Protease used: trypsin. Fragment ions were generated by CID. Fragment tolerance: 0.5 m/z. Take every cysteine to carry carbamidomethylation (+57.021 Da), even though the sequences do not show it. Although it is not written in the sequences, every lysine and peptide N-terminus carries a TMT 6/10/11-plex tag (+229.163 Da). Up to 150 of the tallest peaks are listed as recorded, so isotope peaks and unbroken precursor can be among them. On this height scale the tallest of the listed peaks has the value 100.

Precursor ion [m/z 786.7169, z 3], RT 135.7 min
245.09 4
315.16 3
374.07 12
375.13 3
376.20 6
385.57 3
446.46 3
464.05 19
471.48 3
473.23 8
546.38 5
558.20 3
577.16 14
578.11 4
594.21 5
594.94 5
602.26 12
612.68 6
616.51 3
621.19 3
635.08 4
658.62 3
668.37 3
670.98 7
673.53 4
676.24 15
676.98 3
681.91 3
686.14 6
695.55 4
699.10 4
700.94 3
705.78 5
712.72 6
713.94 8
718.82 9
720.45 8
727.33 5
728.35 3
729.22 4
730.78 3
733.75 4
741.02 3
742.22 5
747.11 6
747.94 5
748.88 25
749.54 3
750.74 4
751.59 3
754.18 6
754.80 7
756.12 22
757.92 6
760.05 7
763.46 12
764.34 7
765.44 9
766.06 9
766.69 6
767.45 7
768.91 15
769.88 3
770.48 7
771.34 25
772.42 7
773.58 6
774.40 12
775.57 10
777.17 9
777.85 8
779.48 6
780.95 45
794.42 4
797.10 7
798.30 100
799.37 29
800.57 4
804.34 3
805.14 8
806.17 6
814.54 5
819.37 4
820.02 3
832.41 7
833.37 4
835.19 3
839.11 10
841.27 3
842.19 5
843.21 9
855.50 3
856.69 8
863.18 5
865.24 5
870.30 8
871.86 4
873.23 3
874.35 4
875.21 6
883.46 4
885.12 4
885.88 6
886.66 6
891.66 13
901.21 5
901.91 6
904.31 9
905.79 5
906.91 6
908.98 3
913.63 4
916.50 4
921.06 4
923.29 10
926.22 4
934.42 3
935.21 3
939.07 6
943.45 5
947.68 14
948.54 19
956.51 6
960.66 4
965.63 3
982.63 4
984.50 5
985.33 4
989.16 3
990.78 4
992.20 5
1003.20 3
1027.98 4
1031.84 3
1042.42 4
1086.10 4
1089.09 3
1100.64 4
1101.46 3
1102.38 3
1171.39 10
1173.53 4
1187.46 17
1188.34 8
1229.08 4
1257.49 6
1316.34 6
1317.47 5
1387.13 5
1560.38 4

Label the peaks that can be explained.
798.30 [b5], 799.37 [b5+i], 464.05 [y3], 1187.46 [y10], 676.24 [y5], 577.16 [y4], 947.68 [b15(2+)], 891.66 [b14(2+)], 602.26 [b3], 1171.39 [b8], 777.17 [b12(2+)], 904.31 [y7], 718.82 [b11-H2O(2+)], 1188.34 [y10+i], 594.21 [y10(2+)], 1042.42 [b7], 578.11 [y4+i]

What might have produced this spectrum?
CPDPVPM[Oxidation]EPSVVEVICER (confidence 0.99)